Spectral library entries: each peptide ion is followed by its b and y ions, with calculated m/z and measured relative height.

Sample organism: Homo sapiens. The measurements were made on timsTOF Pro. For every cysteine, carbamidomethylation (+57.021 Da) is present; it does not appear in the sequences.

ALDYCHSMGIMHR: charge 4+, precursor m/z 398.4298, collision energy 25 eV
312.178: 39 [y2]; 443.218: 67 [y3]; 556.302: 69 [y4]; 564.747: 100 [y9++]; 613.324: 92 [y5]; 640.267: 5 [b11++]; 744.364: 19 [y6]; 831.396: 13 [y7]
968.455: 41 [y8]

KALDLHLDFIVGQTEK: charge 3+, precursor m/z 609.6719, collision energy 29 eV
331.179: 45 [y6++]; 339.700: 20 [b6++]; 377.203: 25 [y3]; 396.242: 40 [b7++]; 453.756: 45 [b8++]; 505.262: 24 [y4]; 518.769: 100 [y9++]; 527.290: 34 [b9++]
541.334: 40 [b5]; 562.283: 29 [y5]; 583.832: 25 [b10++]; 633.366: 14 [b11++]; 661.352: 17 [y6]; 678.393: 43 [b6]; 700.383: 46 [y12++]; 757.896: 21 [y13++]
774.436: 20 [y7]; 776.430: 11 [b14++]; 840.951: 24 [b15++]; 849.957: 37 [y15++]; 906.504: 3 [b8]; 921.504: 18 [y8]; 1036.531: 18 [y9]; 1053.573: 9 [b9]
1149.615: 3 [y10]; 1166.657: 6 [b10]

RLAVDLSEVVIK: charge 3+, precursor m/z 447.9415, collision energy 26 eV
341.230: 19 [b3]; 359.265: 28 [y3]; 440.298: 27 [b4]; 458.334: 30 [y4]; 501.298: 17 [y9++]; 555.325: 100 [b5]; 587.376: 17 [y5]; 668.409: 19 [b6]
674.408: 49 [y6]; 755.441: 16 [b7]; 787.492: 20 [y7]; 884.484: 25 [b8]; 902.519: 15 [y8]

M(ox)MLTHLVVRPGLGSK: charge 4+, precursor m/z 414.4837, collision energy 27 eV
291.166: 59 [y3]; 407.251: 85 [y8++]; 456.785: 88 [y9++]; 461.272: 79 [y5]; 493.215: 59 [b4]; 558.325: 85 [y6]; 581.856: 100 [y11++]; 813.494: 41 [y8]
912.562: 34 [y9]

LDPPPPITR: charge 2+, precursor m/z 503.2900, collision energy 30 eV
276.167: 100 [y2]; 389.251: 62 [y3]; 423.224: 72 [b4]; 486.303: 54 [y4]; 583.356: 21 [y5]; 680.409: 64 [y6]; 730.413: 36 [b7]; 777.462: 56 [y7]
831.461: 42 [b8]